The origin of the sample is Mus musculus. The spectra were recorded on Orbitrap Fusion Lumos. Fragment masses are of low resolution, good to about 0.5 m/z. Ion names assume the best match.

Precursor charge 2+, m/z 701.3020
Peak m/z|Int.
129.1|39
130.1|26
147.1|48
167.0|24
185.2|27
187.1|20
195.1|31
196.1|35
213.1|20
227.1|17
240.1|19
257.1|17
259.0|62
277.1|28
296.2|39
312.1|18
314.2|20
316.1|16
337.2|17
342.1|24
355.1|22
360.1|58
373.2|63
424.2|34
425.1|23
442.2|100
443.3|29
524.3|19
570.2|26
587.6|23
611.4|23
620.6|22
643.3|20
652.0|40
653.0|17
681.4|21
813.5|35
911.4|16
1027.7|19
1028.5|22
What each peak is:
mz,ion
129.1,y1-H2O
147.1,y1
259.0,b2-H2O
277.1,b2
355.1,y3-H2O
360.1,b3-H2O
373.2,y3
442.2,y4-H3PO4
443.3,y4-H3PO4 13C
570.2,y5-H3PO4
652.0,precursor-H3PO4++
813.5,y7-H3PO4
911.4,y7
1027.7,y9-H3PO4
1028.5,b9-H3PO4
Proposed sequence: EM(+15.99)TLDQKS(+79.97)PEK, probability 99%
Modifications: oxidation on M2 and phosphorylation on S8; Formula: C54H93N14O25PS; Source protein: Microtubule-associated protein 1A (Map1a, Q9QYR6); Taxon: Mus musculus; Neutral mass: 1400.589 Da; Residues the ladder does not order: E1-M2, T3-L4, D5-S8, P9-E10